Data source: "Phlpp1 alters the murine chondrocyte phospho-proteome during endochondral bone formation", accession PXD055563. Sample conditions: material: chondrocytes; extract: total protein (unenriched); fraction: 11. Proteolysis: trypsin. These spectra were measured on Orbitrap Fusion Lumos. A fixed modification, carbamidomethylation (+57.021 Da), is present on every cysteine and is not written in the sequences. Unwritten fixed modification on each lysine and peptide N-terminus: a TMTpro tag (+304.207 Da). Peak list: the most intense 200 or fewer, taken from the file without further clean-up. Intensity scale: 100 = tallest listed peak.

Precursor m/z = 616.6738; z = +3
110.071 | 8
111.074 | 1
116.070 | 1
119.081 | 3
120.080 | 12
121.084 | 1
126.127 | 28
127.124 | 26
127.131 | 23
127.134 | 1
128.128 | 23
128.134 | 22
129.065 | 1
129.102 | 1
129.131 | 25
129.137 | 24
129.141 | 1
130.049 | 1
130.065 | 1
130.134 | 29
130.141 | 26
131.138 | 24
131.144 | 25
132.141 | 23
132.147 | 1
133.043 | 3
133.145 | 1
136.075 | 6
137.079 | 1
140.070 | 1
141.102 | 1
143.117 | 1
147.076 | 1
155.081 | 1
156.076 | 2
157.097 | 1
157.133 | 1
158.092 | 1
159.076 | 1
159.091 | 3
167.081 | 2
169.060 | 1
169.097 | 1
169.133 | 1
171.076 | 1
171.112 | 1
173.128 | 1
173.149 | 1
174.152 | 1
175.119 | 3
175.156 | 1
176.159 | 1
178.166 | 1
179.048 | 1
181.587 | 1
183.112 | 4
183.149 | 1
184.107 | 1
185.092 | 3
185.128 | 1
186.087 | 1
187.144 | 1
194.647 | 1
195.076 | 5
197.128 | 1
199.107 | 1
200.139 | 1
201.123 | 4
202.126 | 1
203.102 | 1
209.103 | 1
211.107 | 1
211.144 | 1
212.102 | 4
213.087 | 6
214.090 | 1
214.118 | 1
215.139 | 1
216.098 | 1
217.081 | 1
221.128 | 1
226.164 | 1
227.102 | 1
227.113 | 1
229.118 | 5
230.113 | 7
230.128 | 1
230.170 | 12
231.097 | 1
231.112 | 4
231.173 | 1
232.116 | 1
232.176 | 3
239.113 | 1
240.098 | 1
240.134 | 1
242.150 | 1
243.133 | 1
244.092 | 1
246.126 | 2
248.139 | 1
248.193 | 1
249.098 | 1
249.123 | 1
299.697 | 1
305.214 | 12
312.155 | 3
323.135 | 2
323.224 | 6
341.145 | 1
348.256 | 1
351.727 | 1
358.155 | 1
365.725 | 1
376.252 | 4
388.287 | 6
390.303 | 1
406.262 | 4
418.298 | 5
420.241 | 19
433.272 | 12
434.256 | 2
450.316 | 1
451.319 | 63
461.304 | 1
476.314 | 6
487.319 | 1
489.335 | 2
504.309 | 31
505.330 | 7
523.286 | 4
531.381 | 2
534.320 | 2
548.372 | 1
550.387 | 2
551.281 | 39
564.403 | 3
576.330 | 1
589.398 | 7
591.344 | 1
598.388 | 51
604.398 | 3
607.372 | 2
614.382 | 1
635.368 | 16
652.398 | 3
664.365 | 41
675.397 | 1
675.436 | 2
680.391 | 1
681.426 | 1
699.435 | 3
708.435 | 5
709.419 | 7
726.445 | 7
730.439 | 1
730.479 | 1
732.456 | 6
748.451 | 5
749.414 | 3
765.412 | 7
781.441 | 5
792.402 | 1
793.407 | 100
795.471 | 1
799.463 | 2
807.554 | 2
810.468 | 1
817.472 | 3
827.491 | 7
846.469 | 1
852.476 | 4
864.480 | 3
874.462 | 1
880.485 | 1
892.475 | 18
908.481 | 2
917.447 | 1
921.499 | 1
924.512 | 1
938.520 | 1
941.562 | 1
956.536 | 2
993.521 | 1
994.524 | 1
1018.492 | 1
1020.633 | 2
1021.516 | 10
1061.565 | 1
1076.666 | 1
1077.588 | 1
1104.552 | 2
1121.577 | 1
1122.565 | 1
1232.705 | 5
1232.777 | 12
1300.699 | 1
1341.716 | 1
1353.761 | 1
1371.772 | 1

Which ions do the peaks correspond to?
y1 +K	451.319
y1(2+)	226.164
y2 +F	598.388
y2(2+)	299.697
y3 +Q	726.445
y4 +T	827.491
y5 +E	956.536
b1 +D	420.241
b2 +M	551.281
b3 +I	664.365
b4 +E	793.407
b5 +V	892.475
b6 +E	1021.516
b7 +T	1122.565
y3-H2O	708.435
y3-NH3	709.419
y4-NH3	810.468
y5-H2O	938.520
b5-H2O	874.462
b7-H2O	1104.552
a2	523.286
a4	765.412
a5	864.480
a6	993.521
precursor(2+)	924.512
internal EV-CO	201.123
internal ET-CO	203.102
internal EV-H2O	211.107
internal TQ-H2O	212.102
internal ET-H2O	213.087
internal IE-CO	215.139
internal EV	229.118
internal TQ	230.113
internal ET	231.097
internal IE	243.133
imm. F	120.080
intact tag	305.214
tag reporter	126.127
tag reporter	127.124
tag reporter	127.131
tag reporter	127.134
tag reporter	128.128
tag reporter	128.134
tag reporter	129.131
tag reporter	129.137
tag reporter	129.141
tag reporter	130.134
tag reporter	130.141
tag reporter	131.138
tag reporter	131.144
tag reporter	132.141
tag reporter	132.147
tag reporter	133.145
imm. F M+1	121.084
internal EV-CO M+1	202.126
internal ET-H2O M+1	214.090

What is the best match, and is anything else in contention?
1. DMIEVETQFK | 99%

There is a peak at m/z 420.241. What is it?
m/z 420.241 is labelled b1, which refers to the first residue (D), charge 1+.

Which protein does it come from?
Endoplasmic reticulum aminopeptidase 1 (Erap1, Q9EQH2), residues 680 to 689.